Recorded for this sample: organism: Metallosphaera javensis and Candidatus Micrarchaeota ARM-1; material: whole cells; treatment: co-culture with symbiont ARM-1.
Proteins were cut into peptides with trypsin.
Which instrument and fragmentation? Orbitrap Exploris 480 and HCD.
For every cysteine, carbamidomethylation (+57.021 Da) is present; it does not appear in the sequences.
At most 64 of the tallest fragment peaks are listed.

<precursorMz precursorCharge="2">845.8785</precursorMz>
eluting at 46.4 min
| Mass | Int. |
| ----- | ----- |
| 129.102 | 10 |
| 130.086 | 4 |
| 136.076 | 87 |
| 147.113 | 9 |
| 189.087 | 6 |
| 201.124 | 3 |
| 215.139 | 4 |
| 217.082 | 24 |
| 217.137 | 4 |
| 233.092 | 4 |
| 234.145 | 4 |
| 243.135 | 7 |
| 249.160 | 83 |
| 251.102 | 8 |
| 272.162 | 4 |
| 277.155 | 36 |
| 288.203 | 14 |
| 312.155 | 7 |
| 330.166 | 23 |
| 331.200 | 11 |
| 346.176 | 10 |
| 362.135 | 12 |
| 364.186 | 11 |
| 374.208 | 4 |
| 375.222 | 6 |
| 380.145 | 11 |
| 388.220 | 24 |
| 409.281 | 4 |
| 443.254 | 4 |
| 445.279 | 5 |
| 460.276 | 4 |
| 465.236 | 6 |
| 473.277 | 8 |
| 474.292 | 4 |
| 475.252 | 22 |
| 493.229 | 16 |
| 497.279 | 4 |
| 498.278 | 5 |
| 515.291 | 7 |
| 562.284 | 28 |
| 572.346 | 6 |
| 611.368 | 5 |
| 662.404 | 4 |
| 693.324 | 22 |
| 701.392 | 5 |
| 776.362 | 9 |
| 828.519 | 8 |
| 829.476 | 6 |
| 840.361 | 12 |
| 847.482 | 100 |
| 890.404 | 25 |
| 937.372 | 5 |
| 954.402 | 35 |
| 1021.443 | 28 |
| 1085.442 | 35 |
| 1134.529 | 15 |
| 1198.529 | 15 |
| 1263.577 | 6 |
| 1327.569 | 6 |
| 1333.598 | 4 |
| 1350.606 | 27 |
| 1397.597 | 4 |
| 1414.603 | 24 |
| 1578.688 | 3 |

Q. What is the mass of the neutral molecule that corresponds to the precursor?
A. Neutral mass: 1689.742 Da; formula: (m/z − 1.00728) × 2.

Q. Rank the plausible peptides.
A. IYSELMNM[Oxidation]MSSGPSK (confidence 98%)

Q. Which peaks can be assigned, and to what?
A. y1 (147.113), y2 (234.145), y3 (331.200), y4 (388.220), y5 (475.252), y6 (562.284), y7 (693.324), y8 (840.361), y9 (954.402), y10 (1085.442), y11 (1198.529), y12 (1327.569), y13 (1414.603), b2 (277.155), b3 (364.186), b4 (493.229), y1-H2O (129.102), y1-NH3 (130.086), y8-CH4SO (776.362), y9-CH4SO (890.404), y9-NH3 (937.372), y10-CH4SO (1021.443), y11-CH4SO (1134.529), y12-CH4SO (1263.577), y13-CH4SO (1350.606), b3-H2O (346.176), a2 (249.160), a4 (465.236), int. SE-CO (189.087), int. EL-CO (215.139), int. SE (217.082), int. YS-H2O (233.092), int. EL (243.135), int. YS (251.102), int. SEL-H2O (312.155), int. SEL (330.166), int. YSE-H2O (362.135), int. YSE (380.145), immonium Y (136.076)